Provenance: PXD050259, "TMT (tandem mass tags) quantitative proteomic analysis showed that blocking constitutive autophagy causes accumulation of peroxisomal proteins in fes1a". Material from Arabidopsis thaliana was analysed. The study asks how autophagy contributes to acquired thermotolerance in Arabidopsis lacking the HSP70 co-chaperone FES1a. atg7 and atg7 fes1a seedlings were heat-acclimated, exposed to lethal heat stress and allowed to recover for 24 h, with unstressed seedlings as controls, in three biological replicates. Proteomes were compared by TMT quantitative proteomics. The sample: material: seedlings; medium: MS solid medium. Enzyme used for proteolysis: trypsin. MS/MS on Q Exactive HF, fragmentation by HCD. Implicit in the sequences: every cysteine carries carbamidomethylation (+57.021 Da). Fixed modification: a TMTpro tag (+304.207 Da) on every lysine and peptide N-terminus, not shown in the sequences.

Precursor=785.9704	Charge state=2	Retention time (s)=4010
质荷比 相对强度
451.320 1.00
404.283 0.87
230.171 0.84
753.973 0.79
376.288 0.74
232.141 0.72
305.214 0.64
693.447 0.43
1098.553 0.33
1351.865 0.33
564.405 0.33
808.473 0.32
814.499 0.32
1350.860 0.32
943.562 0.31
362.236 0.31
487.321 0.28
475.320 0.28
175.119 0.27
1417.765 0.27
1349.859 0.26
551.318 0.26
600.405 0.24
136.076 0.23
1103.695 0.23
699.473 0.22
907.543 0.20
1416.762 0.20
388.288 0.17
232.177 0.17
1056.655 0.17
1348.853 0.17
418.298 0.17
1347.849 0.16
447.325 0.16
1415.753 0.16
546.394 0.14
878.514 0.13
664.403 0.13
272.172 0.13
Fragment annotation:
451.320: y1 +K
564.405: y2 +I
693.447: y3 +E
808.473: y4 +D
907.543: y5 +V
404.283: b1 +V
551.318: b2 +M[+15.9949]
664.403: b3 +I
546.394: y2-H2O
487.321: b2-CH4SO
600.405: b3-CH4SO
699.473: b4-CH4SO
814.499: b5-CH4SO
376.288: a1
753.973: parent-CH4SO²⁺
305.214: intact tag
Candidate peptides:
1. VM[+15.9949]IVDEIK, 99%
Modified residues: oxidation on M2 | Formula: C58[13C]14H125N11[15N]4O20S | Calculated mass: 1569.9297 Da | Error: -2.2 ppm | Explained intensity: 52% | Backbone bonds with an ion: 7 of 7 | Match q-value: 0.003 | Observed mass: 1569.926 Da